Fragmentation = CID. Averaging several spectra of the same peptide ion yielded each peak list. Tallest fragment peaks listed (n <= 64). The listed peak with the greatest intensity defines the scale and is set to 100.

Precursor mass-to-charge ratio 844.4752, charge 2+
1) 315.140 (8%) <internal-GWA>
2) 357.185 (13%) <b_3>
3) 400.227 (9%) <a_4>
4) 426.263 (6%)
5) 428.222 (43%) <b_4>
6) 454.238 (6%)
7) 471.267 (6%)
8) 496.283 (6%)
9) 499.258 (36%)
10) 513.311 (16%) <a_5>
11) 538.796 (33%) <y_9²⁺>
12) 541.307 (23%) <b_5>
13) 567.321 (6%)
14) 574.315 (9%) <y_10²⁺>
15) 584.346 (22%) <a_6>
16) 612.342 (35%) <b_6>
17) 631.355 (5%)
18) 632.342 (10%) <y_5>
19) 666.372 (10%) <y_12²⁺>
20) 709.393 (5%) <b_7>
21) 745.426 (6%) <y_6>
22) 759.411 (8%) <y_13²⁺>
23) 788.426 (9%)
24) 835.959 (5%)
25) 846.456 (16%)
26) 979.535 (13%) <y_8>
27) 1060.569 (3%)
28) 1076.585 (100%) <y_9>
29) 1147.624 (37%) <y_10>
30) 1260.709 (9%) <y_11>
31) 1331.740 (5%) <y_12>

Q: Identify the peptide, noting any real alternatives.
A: IGWAIAPPHLTWGLR (0.99)